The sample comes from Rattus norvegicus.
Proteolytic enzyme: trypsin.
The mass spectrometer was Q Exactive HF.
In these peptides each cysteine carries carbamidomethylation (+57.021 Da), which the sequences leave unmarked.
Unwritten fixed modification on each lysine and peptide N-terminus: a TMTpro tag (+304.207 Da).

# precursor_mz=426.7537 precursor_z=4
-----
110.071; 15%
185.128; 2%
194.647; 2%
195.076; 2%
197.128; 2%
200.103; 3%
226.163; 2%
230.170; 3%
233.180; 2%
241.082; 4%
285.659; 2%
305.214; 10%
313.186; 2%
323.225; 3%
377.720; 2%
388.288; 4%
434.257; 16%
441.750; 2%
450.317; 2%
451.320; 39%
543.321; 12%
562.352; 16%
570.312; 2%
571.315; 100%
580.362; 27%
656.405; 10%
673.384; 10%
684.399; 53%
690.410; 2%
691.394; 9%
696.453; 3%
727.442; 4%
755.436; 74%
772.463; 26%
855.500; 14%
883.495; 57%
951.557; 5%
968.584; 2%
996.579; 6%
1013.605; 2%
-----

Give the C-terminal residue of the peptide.
K, lysine.

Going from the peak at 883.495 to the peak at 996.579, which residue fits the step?
For a gap of 113.084, the match is leucine or isoleucine (L/I), with residue mass 113.084.

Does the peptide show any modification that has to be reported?
No reportable modification.

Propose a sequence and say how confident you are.
EHLAQLQEK
Match confidence: almost certain, 99%
Competing matches: n/a

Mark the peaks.
110.071: immonium H, 185.128: int(LA), 200.103: int(AQ), 226.163: y1++, 305.214: cleaved tag, 313.186: int(LAQ), 434.257: b1, 451.320: y1, 543.321: a2, 562.352: y2-H2O, 571.315: b2, 580.362: y2, 656.405: a3, 684.399: b3, 690.410: y3-H2O, 691.394: y3-NH3, 727.442: a4, 755.436: b4, 855.500: a5, 883.495: b5, 968.584: a6, 996.579: b6

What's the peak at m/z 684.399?
That peak, m/z 684.399, is b3: the first 3 residues (EHL), charge 1+.